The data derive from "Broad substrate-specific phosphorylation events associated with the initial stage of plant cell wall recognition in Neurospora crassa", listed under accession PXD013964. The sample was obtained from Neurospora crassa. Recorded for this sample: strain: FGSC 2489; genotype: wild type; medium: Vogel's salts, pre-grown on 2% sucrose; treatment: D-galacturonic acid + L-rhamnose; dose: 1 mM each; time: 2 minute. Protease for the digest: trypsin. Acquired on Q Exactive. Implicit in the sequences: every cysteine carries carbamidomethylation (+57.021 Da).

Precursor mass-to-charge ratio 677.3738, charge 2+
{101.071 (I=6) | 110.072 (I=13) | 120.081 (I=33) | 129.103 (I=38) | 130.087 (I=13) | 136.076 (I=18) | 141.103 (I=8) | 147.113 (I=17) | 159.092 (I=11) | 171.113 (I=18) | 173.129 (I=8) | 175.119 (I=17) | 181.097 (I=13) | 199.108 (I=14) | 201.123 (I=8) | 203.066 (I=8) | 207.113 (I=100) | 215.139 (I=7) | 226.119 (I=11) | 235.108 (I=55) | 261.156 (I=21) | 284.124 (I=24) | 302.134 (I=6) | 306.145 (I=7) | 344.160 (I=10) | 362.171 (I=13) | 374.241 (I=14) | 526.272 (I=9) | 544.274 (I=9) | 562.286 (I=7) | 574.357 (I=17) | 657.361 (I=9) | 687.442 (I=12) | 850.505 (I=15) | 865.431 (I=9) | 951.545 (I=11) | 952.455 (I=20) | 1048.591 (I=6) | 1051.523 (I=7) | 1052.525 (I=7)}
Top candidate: SFAPTYISIINK
Match probability: 0.99
Other contenders: none close
Precursor error: -0.7 ppm
Intensity explained: 72%
Source protein: coproporphyrinogen oxidase (NCU01546, F5H9D4)
Observed mass: 1352.733 Da
Stretches of unproven order: S1-F2, S8-I9
Fragment matches: 147.113 y1; 261.156 y2; 374.241 y3; 574.357 y5; 687.442 y6; 850.505 y7; 951.545 y8; 235.108 b2; 306.145 b3; 129.103 y1-H2O; 130.087 y1-NH3; 207.113 a2; 171.113 int(PT-CO); 173.129 int(IS-CO); 181.097 int(PT-H2O); 199.108 int(PT); 201.123 int(IS); 344.160 int(PTY-H2O); 362.171 int(PTY); 562.286 int(PTYIS); 120.081 immonium F; 136.076 immonium Y